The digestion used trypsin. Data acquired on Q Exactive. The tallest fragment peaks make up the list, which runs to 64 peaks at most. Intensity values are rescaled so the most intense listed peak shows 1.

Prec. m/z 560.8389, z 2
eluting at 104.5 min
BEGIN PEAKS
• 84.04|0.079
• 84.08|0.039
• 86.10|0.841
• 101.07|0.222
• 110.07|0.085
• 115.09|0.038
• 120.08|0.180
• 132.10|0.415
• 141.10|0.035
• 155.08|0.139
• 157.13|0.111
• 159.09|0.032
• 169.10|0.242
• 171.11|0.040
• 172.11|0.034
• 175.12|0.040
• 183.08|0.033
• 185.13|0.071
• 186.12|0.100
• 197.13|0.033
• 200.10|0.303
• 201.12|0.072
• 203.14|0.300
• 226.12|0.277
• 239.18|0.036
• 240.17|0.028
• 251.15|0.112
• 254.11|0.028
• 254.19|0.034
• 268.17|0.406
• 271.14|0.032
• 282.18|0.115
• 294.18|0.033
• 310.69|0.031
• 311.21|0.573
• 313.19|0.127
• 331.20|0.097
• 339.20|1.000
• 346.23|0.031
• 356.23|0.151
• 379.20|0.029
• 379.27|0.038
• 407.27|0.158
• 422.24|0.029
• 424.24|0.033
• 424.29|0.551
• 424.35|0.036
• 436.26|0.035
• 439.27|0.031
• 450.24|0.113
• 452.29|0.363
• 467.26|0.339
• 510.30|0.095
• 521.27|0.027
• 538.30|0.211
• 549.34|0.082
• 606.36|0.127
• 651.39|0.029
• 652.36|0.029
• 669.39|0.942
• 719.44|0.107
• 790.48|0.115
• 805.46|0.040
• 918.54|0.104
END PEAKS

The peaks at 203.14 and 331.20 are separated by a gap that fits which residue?
The spacing of 128.06 matches glutamine (Q), whose residue mass is 128.06.

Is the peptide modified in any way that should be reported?
No, none to report.

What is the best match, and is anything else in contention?
1. LGPAIPGLAQAL (99%)

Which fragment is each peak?
y(1) 132.10 | y(2) 203.14 | y(3) 331.20 | y(7) 669.39 | b(2) 171.11 | b(3) 268.17 | b(4) 339.20 | b(5) 452.29 | b(6) 549.34 | b(7) 606.36 | b(8) 719.44 | b(9) 790.48 | b(10) 918.54 | y(2)-H2O 185.13 | y(3)-H2O 313.19 | y(7)-NH3 652.36 | a(3) 240.17 | a(4) 311.21 | a(5) 424.29 | int PA-CO 141.10 | int GP 155.08 | int PA 169.10 | int AQ-CO 172.11 | int AQ 200.10 | int GPA 226.12 | int AQA 271.14 | int PAI 282.18 | int PAIPG 436.26 | int PGLAQ 467.26 | int PGLAQA 538.30 | imm. Q-NH3 84.04 | imm. L/I 86.10 | imm. Q 101.07

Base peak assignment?
m/z 339.20 represents b(4), namely the first 4 residues (LGPA), charge 1+.

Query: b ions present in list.
b2, b3, b4, b5, b6, b7, b8, b9 and b10.